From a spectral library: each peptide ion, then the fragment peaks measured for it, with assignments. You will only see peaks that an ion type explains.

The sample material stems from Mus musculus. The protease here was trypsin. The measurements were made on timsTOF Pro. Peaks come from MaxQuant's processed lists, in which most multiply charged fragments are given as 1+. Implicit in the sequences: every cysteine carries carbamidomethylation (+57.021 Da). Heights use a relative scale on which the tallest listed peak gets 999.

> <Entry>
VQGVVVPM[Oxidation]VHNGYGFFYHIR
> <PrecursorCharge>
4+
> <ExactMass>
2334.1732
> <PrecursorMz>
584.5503
	productMz 1753.825 | ab 999 | ion y14
	productMz 1689.826 | ab 430 | ion y14-CH4SO
	productMz 735.392 | ab 227 | ion y5
	productMz 588.325 | ab 181 | ion y4
	productMz 939.481 | ab 119 | ion y7
	productMz 1788.897 | ab 100 | ion y15-CH4SO
	productMz 1410.663 | ab 96 | ion y11
	productMz 1509.738 | ab 94 | ion y12
	productMz 425.261 | ab 77 | ion y3
	productMz 245.095 | ab 71 | ion PM[Oxidation] internal
	productMz 285.153 | ab 61 | ion b3
	productMz 1273.612 | ab 49 | ion y10
	productMz 481.220 | ab 45 | ion PM[Oxidation]VH internal
	productMz 1159.569 | ab 37 | ion y9
	productMz 595.263 | ab 32 | ion FFYH internal
	productMz 1492.703 | ab 29 | ion y12-NH3
	productMz 1393.633 | ab 25 | ion y11-NH3
	productMz 1102.540 | ab 25 | ion y8
	productMz 288.201 | ab 24 | ion y2
Estimated confidence: secure

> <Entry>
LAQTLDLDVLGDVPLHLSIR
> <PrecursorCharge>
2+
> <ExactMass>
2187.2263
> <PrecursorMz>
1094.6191
	productMz 2188.228 | ab 999 | ion p
	productMz 835.512 | ab 99 | ion y7
	productMz 642.346 | ab 43 | ion b6
	productMz 1106.630 | ab 38 | ion y10
	productMz 625.377 | ab 24 | ion y5
	productMz 1219.706 | ab 24 | ion y11
	productMz 414.234 | ab 21 | ion b4
	productMz 870.449 | ab 21 | ion b8
	productMz 375.235 | ab 16 | ion y3
	productMz 1082.608 | ab 13 | ion b10
	productMz 934.580 | ab 12 | ion y8
	productMz 488.320 | ab 12 | ion y4
Estimated confidence: secure

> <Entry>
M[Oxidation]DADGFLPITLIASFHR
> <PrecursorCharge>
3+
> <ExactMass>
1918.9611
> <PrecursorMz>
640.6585
	productMz 617.314 | ab 999 | ion y5
	productMz 730.397 | ab 745 | ion y6
	productMz 944.528 | ab 637 | ion y8
	productMz 766.306 | ab 594 | ion b7
	productMz 1154.666 | ab 579 | ion y10
	productMz 546.277 | ab 361 | ion y4
	productMz 843.481 | ab 360 | ion y7
	productMz 653.221 | ab 293 | ion b6
	productMz 702.307 | ab 229 | ion b7-CH4SO
	productMz 1267.749 | ab 166 | ion y11
	productMz 1059.480 | ab 137 | ion b10-H2O
	productMz 294.179 | ab 128 | ion PIT-H2O internal
	productMz 625.227 | ab 127 | ion a6
	productMz 589.223 | ab 114 | ion b6-CH4SO
	productMz 863.360 | ab 114 | ion b8
	productMz 738.314 | ab 101 | ion a7
	productMz 459.245 | ab 99 | ion y3
	productMz 1057.610 | ab 92 | ion y9
	productMz 312.191 | ab 78 | ion PIT internal
	productMz 1077.488 | ab 76 | ion b10
	productMz 600.290 | ab 67 | ion y5-NH3
	productMz 263.068 | ab 65 | ion b2
	productMz 1136.656 | ab 57 | ion y10-H2O
	productMz 506.152 | ab 51 | ion b5
	productMz 334.105 | ab 40 | ion b3
	productMz 320.122 | ab 40 | ion DGF internal
	productMz 976.440 | ab 40 | ion b9
	productMz 449.134 | ab 31 | ion b4
	productMz 635.218 | ab 31 | ion b6-H2O
	productMz 295.152 | ab 29 | ion y2-NH3
	productMz 359.117 | ab 29 | ion DADG internal
	productMz 433.204 | ab 27 | ion DGFL internal
	productMz 1172.564 | ab 27 | ion b11-H2O
Estimated confidence: secure

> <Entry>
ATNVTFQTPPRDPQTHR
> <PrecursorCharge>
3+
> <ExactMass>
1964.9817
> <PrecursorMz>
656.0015
	productMz 1580.790 | ab 999 | ion y13
	productMz 1793.899 | ab 519 | ion y15
	productMz 1479.743 | ab 363 | ion y12
	productMz 1332.675 | ab 214 | ion y11
	productMz 1679.856 | ab 177 | ion y14
	productMz 638.335 | ab 124 | ion y5
	productMz 552.290 | ab 123 | ion y9++
	productMz 1204.622 | ab 84 | ion y10
	productMz 269.124 | ab 64 | ion b3-H2O
	productMz 386.204 | ab 49 | ion b4
	productMz 658.327 | ab 38 | ion y11-NH3++
	productMz 358.210 | ab 30 | ion a4
Estimated confidence: secure

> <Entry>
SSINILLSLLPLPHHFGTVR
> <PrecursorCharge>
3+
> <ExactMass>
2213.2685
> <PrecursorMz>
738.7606
	productMz 1699.997 | ab 999 | ion y15
	productMz 1473.828 | ab 912 | ion y13
	productMz 1586.913 | ab 858 | ion y14
	productMz 1160.631 | ab 610 | ion y10
	productMz 1273.714 | ab 409 | ion y11
	productMz 1927.124 | ab 317 | ion y17
	productMz 1813.084 | ab 245 | ion y16
	productMz 950.494 | ab 236 | ion y8
	productMz 1386.797 | ab 223 | ion y12
	productMz 515.281 | ab 216 | ion b5
	productMz 628.368 | ab 199 | ion b6
	productMz 402.197 | ab 183 | ion b4
	productMz 2214.258 | ab 105 | ion p
	productMz 610.353 | ab 104 | ion b6-H2O
	productMz 487.285 | ab 84 | ion a5
	productMz 498.254 | ab 66 | ion b5-NH3
	productMz 923.554 | ab 47 | ion b9-H2O
	productMz 741.448 | ab 46 | ion b7
	productMz 427.290 | ab 38 | ion ILLS internal
	productMz 724.425 | ab 37 | ion b7-NH3
	productMz 384.188 | ab 33 | ion b4-H2O
	productMz 810.473 | ab 32 | ion b8-H2O
	productMz 716.380 | ab 32 | ion y6
	productMz 2040.205 | ab 29 | ion y18
	productMz 288.154 | ab 29 | ion b3
	productMz 723.439 | ab 27 | ion b7-H2O
	productMz 315.165 | ab 27 | ion SIN internal
	productMz 270.143 | ab 26 | ion b3-H2O
	productMz 497.268 | ab 25 | ion b5-H2O
	productMz 341.217 | ab 23 | ion INI internal
	productMz 428.250 | ab 23 | ion SINI internal
	productMz 828.482 | ab 22 | ion b8
	productMz 454.301 | ab 22 | ion INIL internal
	productMz 314.206 | ab 22 | ion LLS internal
	productMz 600.372 | ab 21 | ion a6
Estimated confidence: secure